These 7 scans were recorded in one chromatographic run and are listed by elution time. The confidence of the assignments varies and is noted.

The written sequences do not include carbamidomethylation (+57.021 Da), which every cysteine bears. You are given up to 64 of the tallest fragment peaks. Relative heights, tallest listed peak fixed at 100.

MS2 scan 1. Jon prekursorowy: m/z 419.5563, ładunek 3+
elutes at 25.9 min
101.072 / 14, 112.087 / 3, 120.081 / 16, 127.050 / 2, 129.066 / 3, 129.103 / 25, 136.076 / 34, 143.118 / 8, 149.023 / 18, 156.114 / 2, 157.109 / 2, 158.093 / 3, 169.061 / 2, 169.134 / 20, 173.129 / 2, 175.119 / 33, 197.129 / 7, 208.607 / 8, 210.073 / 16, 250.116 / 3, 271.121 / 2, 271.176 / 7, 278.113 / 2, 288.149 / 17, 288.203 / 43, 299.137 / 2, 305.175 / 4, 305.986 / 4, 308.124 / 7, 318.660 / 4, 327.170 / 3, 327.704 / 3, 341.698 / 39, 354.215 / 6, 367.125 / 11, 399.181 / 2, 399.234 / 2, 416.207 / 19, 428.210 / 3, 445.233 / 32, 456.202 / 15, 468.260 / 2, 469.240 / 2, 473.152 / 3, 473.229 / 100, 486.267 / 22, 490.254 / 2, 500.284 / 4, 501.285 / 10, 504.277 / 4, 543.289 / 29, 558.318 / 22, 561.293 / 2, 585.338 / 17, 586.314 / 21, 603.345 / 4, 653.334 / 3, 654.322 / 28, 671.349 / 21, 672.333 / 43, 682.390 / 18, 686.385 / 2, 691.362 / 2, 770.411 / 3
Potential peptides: no reliable match
Measured neutral mass: 1255.647 Da

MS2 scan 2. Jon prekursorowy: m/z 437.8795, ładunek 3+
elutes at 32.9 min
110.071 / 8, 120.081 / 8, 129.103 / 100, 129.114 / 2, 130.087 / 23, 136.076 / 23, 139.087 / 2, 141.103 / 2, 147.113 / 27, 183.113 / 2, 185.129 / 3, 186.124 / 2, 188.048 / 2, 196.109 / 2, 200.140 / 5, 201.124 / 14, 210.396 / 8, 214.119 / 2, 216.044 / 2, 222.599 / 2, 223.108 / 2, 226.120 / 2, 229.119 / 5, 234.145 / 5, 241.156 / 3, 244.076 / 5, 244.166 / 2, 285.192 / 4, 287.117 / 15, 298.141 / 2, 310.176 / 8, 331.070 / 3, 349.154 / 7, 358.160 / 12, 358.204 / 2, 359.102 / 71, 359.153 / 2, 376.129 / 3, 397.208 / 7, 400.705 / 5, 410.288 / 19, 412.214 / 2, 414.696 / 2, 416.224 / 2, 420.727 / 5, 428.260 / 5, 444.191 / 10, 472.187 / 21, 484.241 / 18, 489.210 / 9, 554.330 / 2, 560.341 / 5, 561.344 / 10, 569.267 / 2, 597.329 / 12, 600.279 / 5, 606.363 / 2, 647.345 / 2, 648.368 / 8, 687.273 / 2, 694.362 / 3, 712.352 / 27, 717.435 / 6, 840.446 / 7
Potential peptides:
  M(+15.99)ND(-18.01)IKDLSSYK: favoured, 70%
Measured neutral mass: 1310.617 Da
Peak labels:
110.071 / 8 = n/a, 120.081 / 8 = n/a, 129.103 / 100 = y1-H2O, 129.114 / 2 = n/a, 130.087 / 23 = y1-NH3, 136.076 / 23 = Y immonium, 139.087 / 2 = n/a, 141.103 / 2 = n/a, 147.113 / 27 = y1, 183.113 / 2 = int. LS-H2O, 185.129 / 3 = n/a, 186.124 / 2 = n/a, 188.048 / 2 = n/a, 196.109 / 2 = n/a, 200.140 / 5 = n/a, 201.124 / 14 = int. LS, 210.396 / 8 = n/a, 214.119 / 2 = n/a, 216.044 / 2 = n/a, 222.599 / 2 = n/a, 223.108 / 2 = n/a, 226.120 / 2 = n/a, 229.119 / 5 = int. DL, 234.145 / 5 = n/a, 241.156 / 3 = n/a, 244.076 / 5 = b2-H2O, 244.166 / 2 = n/a, 285.192 / 4 = n/a, 287.117 / 15 = n/a, 298.141 / 2 = n/a, 310.176 / 8 = y2, 331.070 / 3 = n/a, 349.154 / 7 = b6-H2O²⁺, 358.160 / 12 = b6²⁺, 358.204 / 2 = n/a, 359.102 / 71 = b3, 359.153 / 2 = n/a, 376.129 / 3 = n/a, 397.208 / 7 = y3, 400.705 / 5 = n/a, 410.288 / 19 = n/a, 412.214 / 2 = y7-NH3²⁺, 414.696 / 2 = b7²⁺, 416.224 / 2 = n/a, 420.727 / 5 = y7²⁺, 428.260 / 5 = n/a, 444.191 / 10 = a4, 472.187 / 21 = b4, 484.241 / 18 = y4, 489.210 / 9 = n/a, 554.330 / 2 = n/a, 560.341 / 5 = n/a, 561.344 / 10 = n/a, 569.267 / 2 = n/a, 597.329 / 12 = y5, 600.279 / 5 = b5, 606.363 / 2 = n/a, 647.345 / 2 = n/a, 648.368 / 8 = n/a, 687.273 / 2 = n/a, 694.362 / 3 = n/a, 712.352 / 27 = y6, 717.435 / 6 = n/a, 840.446 / 7 = y7

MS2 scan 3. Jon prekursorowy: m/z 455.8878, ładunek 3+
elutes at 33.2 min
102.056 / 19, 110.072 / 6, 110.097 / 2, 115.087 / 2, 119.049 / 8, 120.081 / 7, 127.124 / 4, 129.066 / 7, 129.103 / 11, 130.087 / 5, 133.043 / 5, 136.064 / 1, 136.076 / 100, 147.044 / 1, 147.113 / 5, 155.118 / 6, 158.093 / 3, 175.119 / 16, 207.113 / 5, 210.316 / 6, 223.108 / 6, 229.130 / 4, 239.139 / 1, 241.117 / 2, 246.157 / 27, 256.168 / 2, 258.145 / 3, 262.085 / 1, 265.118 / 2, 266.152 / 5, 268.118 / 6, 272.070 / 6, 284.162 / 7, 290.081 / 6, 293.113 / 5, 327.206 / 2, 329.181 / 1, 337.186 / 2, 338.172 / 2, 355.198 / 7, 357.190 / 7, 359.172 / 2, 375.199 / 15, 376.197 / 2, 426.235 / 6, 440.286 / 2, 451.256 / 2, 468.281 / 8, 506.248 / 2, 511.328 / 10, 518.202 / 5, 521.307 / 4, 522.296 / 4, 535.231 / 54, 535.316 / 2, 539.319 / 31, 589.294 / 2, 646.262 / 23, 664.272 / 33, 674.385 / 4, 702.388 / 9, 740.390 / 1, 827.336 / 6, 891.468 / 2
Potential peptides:
  (+26.02)-KEALAYECEAR: probable, 90%
Mass error: +1.6 ppm; Cleavages seen: 10 of 10; Measured neutral mass: 1364.642 Da
Peak labels:
102.056 / 19 = E immonium, 110.072 / 6 = n/a, 110.097 / 2 = n/a, 115.087 / 2 = n/a, 119.049 / 8 = n/a, 120.081 / 7 = n/a, 127.124 / 4 = a1, 129.066 / 7 = n/a, 129.103 / 11 = n/a, 130.087 / 5 = n/a, 133.043 / 5 = C(cam) immonium, 136.064 / 1 = n/a, 136.076 / 100 = Y immonium, 147.044 / 1 = n/a, 147.113 / 5 = n/a, 155.118 / 6 = b1, 158.093 / 3 = y1-NH3, 175.119 / 16 = y1, 207.113 / 5 = n/a, 210.316 / 6 = n/a, 223.108 / 6 = n/a, 229.130 / 4 = y2-NH3, 239.139 / 1 = n/a, 241.117 / 2 = n/a, 246.157 / 27 = y2, 256.168 / 2 = a2, 258.145 / 3 = n/a, 262.085 / 1 = int. EC-CO, 265.118 / 2 = int. YE-CO, 266.152 / 5 = b2-H2O, 268.118 / 6 = y4²⁺, 272.070 / 6 = int. EC-H2O, 284.162 / 7 = b2, 290.081 / 6 = int. EC, 293.113 / 5 = int. YE, 327.206 / 2 = a3, 329.181 / 1 = n/a, 337.186 / 2 = b3-H2O, 338.172 / 2 = b3-NH3, 355.198 / 7 = b3, 357.190 / 7 = y3-H2O, 359.172 / 2 = n/a, 375.199 / 15 = y3, 376.197 / 2 = n/a, 426.235 / 6 = n/a, 440.286 / 2 = a4, 451.256 / 2 = b4-NH3, 468.281 / 8 = b4, 506.248 / 2 = n/a, 511.328 / 10 = a5, 518.202 / 5 = y4-NH3, 521.307 / 4 = b5-H2O, 522.296 / 4 = b5-NH3, 535.231 / 54 = y4, 535.316 / 2 = n/a, 539.319 / 31 = b5, 589.294 / 2 = n/a, 646.262 / 23 = y5-H2O, 664.272 / 33 = y5, 674.385 / 4 = a6, 702.388 / 9 = b6, 740.390 / 1 = n/a, 827.336 / 6 = y6, 891.468 / 2 = n/a

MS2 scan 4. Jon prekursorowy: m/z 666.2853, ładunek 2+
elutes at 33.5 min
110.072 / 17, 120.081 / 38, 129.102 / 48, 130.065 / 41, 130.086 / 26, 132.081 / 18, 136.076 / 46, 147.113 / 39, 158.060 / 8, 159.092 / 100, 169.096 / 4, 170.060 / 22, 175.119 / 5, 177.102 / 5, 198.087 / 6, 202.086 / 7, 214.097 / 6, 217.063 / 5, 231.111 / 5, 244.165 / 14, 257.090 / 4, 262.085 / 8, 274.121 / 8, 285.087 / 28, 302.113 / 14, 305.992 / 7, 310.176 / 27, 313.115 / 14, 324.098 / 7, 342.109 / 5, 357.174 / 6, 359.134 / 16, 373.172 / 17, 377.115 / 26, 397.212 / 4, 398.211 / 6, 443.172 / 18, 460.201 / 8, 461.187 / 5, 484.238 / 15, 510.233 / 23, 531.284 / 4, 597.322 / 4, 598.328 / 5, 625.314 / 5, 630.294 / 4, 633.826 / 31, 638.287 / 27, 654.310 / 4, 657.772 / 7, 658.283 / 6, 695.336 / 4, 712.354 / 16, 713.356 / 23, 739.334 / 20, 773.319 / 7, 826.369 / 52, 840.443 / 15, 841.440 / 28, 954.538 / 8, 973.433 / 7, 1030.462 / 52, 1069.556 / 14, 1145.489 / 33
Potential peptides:
  WDGFSTGAHED(-18.01)K: favoured, 70%
  WDGFSTGAHE(-18.01)DK: outside chance, 20%
The peaks do not settle the modification site.
Measured neutral mass: 1330.556 Da
Peak labels, taking the likeliest candidate:
110.072 / 17 = H immonium, 120.081 / 38 = F immonium, 129.102 / 48 = y1-H2O, 130.065 / 41 = n/a, 130.086 / 26 = y1-NH3, 132.081 / 18 = n/a, 136.076 / 46 = n/a, 147.113 / 39 = y1, 158.060 / 8 = n/a, 159.092 / 100 = W immonium, 169.096 / 4 = n/a, 170.060 / 22 = n/a, 175.119 / 5 = n/a, 177.102 / 5 = n/a, 198.087 / 6 = n/a, 202.086 / 7 = n/a, 214.097 / 6 = n/a, 217.063 / 5 = n/a, 231.111 / 5 = n/a, 244.165 / 14 = n/a, 257.090 / 4 = n/a, 262.085 / 8 = n/a, 274.121 / 8 = a2, 285.087 / 28 = n/a, 302.113 / 14 = b2, 305.992 / 7 = n/a, 310.176 / 27 = n/a, 313.115 / 14 = n/a, 324.098 / 7 = n/a, 342.109 / 5 = n/a, 357.174 / 6 = n/a, 359.134 / 16 = b3, 373.172 / 17 = y3, 377.115 / 26 = n/a, 397.212 / 4 = n/a, 398.211 / 6 = n/a, 443.172 / 18 = n/a, 460.201 / 8 = n/a, 461.187 / 5 = n/a, 484.238 / 15 = n/a, 510.233 / 23 = y4, 531.284 / 4 = n/a, 597.322 / 4 = n/a, 598.328 / 5 = n/a, 625.314 / 5 = n/a, 630.294 / 4 = n/a, 633.826 / 31 = n/a, 638.287 / 27 = y6, 654.310 / 4 = n/a, 657.772 / 7 = parent-NH3²⁺, 658.283 / 6 = n/a, 695.336 / 4 = n/a, 712.354 / 16 = n/a, 713.356 / 23 = n/a, 739.334 / 20 = y7, 773.319 / 7 = n/a, 826.369 / 52 = y8, 840.443 / 15 = n/a, 841.440 / 28 = n/a, 954.538 / 8 = n/a, 973.433 / 7 = y9, 1030.462 / 52 = y10, 1069.556 / 14 = n/a, 1145.489 / 33 = y11

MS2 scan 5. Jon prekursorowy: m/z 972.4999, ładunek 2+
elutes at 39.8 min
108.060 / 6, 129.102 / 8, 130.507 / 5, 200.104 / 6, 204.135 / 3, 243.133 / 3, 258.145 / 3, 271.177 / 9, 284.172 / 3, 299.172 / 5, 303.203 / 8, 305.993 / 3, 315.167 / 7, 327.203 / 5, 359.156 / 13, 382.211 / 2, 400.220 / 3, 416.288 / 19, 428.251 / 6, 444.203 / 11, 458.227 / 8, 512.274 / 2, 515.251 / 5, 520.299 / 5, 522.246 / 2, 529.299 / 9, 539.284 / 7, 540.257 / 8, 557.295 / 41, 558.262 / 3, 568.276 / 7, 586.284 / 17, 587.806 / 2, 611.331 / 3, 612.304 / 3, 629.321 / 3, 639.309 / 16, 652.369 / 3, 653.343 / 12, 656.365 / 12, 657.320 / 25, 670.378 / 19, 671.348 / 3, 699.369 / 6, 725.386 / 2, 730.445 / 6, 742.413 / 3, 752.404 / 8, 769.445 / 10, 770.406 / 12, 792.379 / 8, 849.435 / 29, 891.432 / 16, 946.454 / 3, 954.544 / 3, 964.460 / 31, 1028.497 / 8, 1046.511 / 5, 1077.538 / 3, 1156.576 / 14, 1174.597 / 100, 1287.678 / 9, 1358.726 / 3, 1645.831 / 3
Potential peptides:
  AAGVTGEAIPIN(+0.98)GGTNHVHK: secure, 99%
Mass error: -0.4 ppm; Cleavages seen: 11 of 19; Measured neutral mass: 1942.985 Da
Peak labels:
108.060 / 6 = n/a, 129.102 / 8 = y1-H2O, 130.507 / 5 = n/a, 200.104 / 6 = b3, 204.135 / 3 = n/a, 243.133 / 3 = n/a, 258.145 / 3 = int. GVT, 271.177 / 9 = a4, 284.172 / 3 = y2, 299.172 / 5 = b4, 303.203 / 8 = n/a, 305.993 / 3 = n/a, 315.167 / 7 = int. GVTG, 327.203 / 5 = n/a, 359.156 / 13 = int. TGEA, 382.211 / 2 = b5-H2O, 400.220 / 3 = b5, 416.288 / 19 = n/a, 428.251 / 6 = n/a, 444.203 / 11 = n/a, 458.227 / 8 = n/a, 512.274 / 2 = n/a, 515.251 / 5 = n/a, 520.299 / 5 = y4, 522.246 / 2 = n/a, 529.299 / 9 = n/a, 539.284 / 7 = n/a, 540.257 / 8 = n/a, 557.295 / 41 = n/a, 558.262 / 3 = n/a, 568.276 / 7 = b7-H2O, 586.284 / 17 = b7, 587.806 / 2 = y11²⁺, 611.331 / 3 = n/a, 612.304 / 3 = n/a, 629.321 / 3 = n/a, 639.309 / 16 = b8-H2O, 652.369 / 3 = n/a, 653.343 / 12 = n/a, 656.365 / 12 = n/a, 657.320 / 25 = b8, 670.378 / 19 = n/a, 671.348 / 3 = y13-NH3²⁺, 699.369 / 6 = n/a, 725.386 / 2 = n/a, 730.445 / 6 = n/a, 742.413 / 3 = a9, 752.404 / 8 = n/a, 769.445 / 10 = n/a, 770.406 / 12 = b9, 792.379 / 8 = n/a, 849.435 / 29 = y8, 891.432 / 16 = n/a, 946.454 / 3 = y9-H2O, 954.544 / 3 = n/a, 964.460 / 31 = y9, 1028.497 / 8 = n/a, 1046.511 / 5 = n/a, 1077.538 / 3 = y10, 1156.576 / 14 = n/a, 1174.597 / 100 = y11, 1287.678 / 9 = y12, 1358.726 / 3 = y13, 1645.831 / 3 = y16

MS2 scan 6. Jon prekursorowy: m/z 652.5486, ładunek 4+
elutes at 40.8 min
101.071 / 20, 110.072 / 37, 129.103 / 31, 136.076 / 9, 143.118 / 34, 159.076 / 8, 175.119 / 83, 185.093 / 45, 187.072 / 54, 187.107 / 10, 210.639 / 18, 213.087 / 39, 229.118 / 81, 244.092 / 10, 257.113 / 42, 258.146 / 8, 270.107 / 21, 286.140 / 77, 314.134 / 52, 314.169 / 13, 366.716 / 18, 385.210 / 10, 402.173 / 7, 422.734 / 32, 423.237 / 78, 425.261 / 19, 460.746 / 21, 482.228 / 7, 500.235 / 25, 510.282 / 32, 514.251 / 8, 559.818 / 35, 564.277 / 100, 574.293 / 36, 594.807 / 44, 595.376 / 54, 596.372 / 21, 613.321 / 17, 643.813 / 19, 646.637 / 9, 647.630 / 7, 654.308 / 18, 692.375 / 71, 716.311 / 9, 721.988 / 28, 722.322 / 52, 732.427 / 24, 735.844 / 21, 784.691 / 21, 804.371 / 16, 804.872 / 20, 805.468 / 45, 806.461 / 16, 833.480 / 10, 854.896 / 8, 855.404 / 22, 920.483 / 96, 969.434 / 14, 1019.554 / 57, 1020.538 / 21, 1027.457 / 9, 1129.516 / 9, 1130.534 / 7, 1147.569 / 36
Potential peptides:
  (+26.02)-TEGLQDTQTHYCPGCTHGIIHR: favoured, 70%
Measured neutral mass: 2606.165 Da
Peak labels:
101.071 / 20 = Q immonium, 110.072 / 37 = H immonium, 129.103 / 31 = n/a, 136.076 / 9 = Y immonium, 143.118 / 34 = n/a, 159.076 / 8 = n/a, 175.119 / 83 = y1, 185.093 / 45 = n/a, 187.072 / 54 = n/a, 187.107 / 10 = n/a, 210.639 / 18 = n/a, 213.087 / 39 = n/a, 229.118 / 81 = a2, 244.092 / 10 = n/a, 257.113 / 42 = b2, 258.146 / 8 = n/a, 270.107 / 21 = n/a, 286.140 / 77 = a3, 314.134 / 52 = b3, 314.169 / 13 = n/a, 366.716 / 18 = y6²⁺, 385.210 / 10 = n/a, 402.173 / 7 = n/a, 422.734 / 32 = n/a, 423.237 / 78 = n/a, 425.261 / 19 = y3, 460.746 / 21 = n/a, 482.228 / 7 = n/a, 500.235 / 25 = n/a, 510.282 / 32 = n/a, 514.251 / 8 = n/a, 559.818 / 35 = n/a, 564.277 / 100 = n/a, 574.293 / 36 = y10²⁺, 594.807 / 44 = n/a, 595.376 / 54 = y5, 596.372 / 21 = n/a, 613.321 / 17 = n/a, 643.813 / 19 = n/a, 646.637 / 9 = y16³⁺, 647.630 / 7 = n/a, 654.308 / 18 = y11²⁺, 692.375 / 71 = n/a, 716.311 / 9 = n/a, 721.988 / 28 = n/a, 722.322 / 52 = n/a, 732.427 / 24 = y6, 735.844 / 21 = y12²⁺, 784.691 / 21 = n/a, 804.371 / 16 = y13²⁺, 804.872 / 20 = y13²⁺ 13C, 805.468 / 45 = n/a, 806.461 / 16 = n/a, 833.480 / 10 = y7, 854.896 / 8 = y14²⁺, 855.404 / 22 = n/a, 920.483 / 96 = n/a, 969.434 / 14 = y16²⁺, 1019.554 / 57 = n/a, 1020.538 / 21 = n/a, 1027.457 / 9 = n/a, 1129.516 / 9 = n/a, 1130.534 / 7 = n/a, 1147.569 / 36 = y10

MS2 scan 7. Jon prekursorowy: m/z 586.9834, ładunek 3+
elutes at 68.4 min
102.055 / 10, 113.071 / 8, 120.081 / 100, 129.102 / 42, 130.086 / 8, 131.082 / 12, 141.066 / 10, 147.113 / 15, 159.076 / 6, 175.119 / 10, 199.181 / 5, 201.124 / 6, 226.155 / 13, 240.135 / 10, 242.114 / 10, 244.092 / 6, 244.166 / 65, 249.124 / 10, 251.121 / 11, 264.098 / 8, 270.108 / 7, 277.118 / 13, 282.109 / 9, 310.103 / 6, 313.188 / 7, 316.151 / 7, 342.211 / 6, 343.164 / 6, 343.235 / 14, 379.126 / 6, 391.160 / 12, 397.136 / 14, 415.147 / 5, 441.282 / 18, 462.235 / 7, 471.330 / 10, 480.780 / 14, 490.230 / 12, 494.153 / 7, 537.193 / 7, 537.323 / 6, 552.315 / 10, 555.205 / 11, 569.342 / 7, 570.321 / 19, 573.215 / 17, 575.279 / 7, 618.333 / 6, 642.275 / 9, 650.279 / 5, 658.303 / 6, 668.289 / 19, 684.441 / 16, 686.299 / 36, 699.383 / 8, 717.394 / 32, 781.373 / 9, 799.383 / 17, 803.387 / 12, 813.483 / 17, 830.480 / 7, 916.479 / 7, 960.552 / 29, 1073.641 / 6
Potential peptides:
  GTETSD(-18.01)LIFENVKVPK: uncertain, 55%
  GTETS(-18.01)DLIFENVKVPK: outside chance, 10%
  GTE(-18.01)TSDLIFENVKVPK: outside chance, 10%
  GTET(-18.01)SDLIFENVKVPK: outside chance, 10%
The peaks do not settle the modification site.
Measured neutral mass: 1757.928 Da
Peak labels, taking the likeliest candidate:
102.055 / 10 = E immonium, 113.071 / 8 = n/a, 120.081 / 100 = F immonium, 129.102 / 42 = y1-H2O, 130.086 / 8 = y1-NH3, 131.082 / 12 = a2, 141.066 / 10 = b2-H2O, 147.113 / 15 = y1, 159.076 / 6 = b2, 175.119 / 10 = n/a, 199.181 / 5 = n/a, 201.124 / 6 = n/a, 226.155 / 13 = y2-H2O, 240.135 / 10 = n/a, 242.114 / 10 = n/a, 244.092 / 6 = int. EN, 244.166 / 65 = y2, 249.124 / 10 = int. FE-CO, 251.121 / 11 = n/a, 264.098 / 8 = n/a, 270.108 / 7 = b3-H2O, 277.118 / 13 = int. FE, 282.109 / 9 = n/a, 310.103 / 6 = n/a, 313.188 / 7 = n/a, 316.151 / 7 = n/a, 342.211 / 6 = n/a, 343.164 / 6 = int. ENV, 343.235 / 14 = y3, 379.126 / 6 = n/a, 391.160 / 12 = int. FEN, 397.136 / 14 = n/a, 415.147 / 5 = int. ETSD(-18.01), 441.282 / 18 = int. NVKV, 462.235 / 7 = n/a, 471.330 / 10 = y4, 480.780 / 14 = y8²⁺, 490.230 / 12 = int. FENV, 494.153 / 7 = n/a, 537.193 / 7 = n/a, 537.323 / 6 = y9²⁺, 552.315 / 10 = n/a, 555.205 / 11 = b6-H2O, 569.342 / 7 = n/a, 570.321 / 19 = n/a, 573.215 / 17 = b6, 575.279 / 7 = n/a, 618.333 / 6 = n/a, 642.275 / 9 = n/a, 650.279 / 5 = n/a, 658.303 / 6 = a7, 668.289 / 19 = b7-H2O, 684.441 / 16 = y6, 686.299 / 36 = b7, 699.383 / 8 = n/a, 717.394 / 32 = n/a, 781.373 / 9 = b8-H2O, 799.383 / 17 = b8, 803.387 / 12 = n/a, 813.483 / 17 = y7, 830.480 / 7 = n/a, 916.479 / 7 = n/a, 960.552 / 29 = y8, 1073.641 / 6 = y9

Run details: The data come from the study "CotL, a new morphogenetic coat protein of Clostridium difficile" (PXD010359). The sample was taken from Clostridioides difficile 630. Spore protein pellets in 8 M urea/100 mM NH4HCO3, sonicated, reduced (TCEP), alkylated (iodoacetamide), digested with Lys-C then trypsin, C18 desalted; nLC-1000 coupled to Q Exactive HF, DDA. Conditions of this sample: strain: 630; material: spores; extract: total spore proteins, urea 8 M. Proteolysis was carried out with trypsin. Recorded with HCD fragmentation (instrument: Q Exactive HF).